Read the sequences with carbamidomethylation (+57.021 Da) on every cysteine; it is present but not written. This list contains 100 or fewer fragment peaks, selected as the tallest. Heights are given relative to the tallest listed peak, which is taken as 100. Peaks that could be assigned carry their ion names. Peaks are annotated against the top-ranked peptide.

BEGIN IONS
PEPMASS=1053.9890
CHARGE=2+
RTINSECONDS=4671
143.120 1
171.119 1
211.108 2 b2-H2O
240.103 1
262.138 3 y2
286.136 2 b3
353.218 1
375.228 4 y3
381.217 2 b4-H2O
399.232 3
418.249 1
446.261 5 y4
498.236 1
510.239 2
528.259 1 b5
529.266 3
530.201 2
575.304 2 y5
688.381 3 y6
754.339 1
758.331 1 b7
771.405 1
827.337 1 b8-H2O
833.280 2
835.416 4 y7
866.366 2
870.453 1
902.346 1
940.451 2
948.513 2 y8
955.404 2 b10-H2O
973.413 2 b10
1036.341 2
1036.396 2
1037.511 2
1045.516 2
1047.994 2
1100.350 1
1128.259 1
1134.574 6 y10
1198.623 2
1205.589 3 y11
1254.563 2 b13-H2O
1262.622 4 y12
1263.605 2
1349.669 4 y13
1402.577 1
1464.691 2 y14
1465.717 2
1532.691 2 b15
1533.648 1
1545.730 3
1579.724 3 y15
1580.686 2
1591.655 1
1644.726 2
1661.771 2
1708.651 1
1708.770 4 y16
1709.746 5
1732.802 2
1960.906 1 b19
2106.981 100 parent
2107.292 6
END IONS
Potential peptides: {"EVGIEDDSGADALM[+15.9949]LEALDK": "99%"}
Mods: oxidation on M14
Theoretical neutral mass: 2105.9674 Da

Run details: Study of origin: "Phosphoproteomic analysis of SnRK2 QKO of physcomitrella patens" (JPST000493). Experimental condition: organism: Physcomitrella patens. The peptides come from proteins digested with trypsin. The instrument in this experiment was TripleTOF 5600.